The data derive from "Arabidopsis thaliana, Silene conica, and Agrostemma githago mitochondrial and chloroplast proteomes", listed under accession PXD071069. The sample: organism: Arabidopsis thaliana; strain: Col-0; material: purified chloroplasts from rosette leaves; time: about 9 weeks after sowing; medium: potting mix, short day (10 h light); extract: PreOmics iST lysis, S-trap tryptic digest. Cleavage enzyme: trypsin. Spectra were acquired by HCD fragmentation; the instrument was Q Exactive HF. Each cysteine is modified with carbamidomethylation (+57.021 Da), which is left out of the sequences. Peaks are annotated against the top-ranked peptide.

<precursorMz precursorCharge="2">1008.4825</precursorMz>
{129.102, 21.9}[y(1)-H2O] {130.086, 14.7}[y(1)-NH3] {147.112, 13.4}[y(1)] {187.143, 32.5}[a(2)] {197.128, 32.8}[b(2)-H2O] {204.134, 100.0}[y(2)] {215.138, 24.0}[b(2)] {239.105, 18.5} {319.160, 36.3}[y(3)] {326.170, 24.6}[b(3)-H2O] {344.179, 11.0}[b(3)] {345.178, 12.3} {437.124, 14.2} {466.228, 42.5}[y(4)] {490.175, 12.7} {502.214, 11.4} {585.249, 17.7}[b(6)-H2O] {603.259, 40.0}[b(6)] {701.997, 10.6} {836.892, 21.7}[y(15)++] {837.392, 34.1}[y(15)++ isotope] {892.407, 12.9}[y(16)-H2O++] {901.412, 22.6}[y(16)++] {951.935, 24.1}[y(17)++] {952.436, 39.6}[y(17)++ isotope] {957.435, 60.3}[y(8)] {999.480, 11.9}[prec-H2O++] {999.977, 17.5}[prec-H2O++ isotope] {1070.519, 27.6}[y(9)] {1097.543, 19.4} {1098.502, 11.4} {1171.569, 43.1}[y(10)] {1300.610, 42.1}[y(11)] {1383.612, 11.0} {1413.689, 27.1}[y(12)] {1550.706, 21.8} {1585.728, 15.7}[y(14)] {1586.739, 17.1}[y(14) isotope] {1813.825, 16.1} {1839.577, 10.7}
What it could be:
1) LTESGDIETIGRYDFDGK, 99%
Chemical formula: C87H134N22O33 | Calculated mass: 2014.9484 Da | Error: +1.0 ppm | Backbone bonds with an ion: 13 of 17 | Precursor neutral mass: 2014.950 Da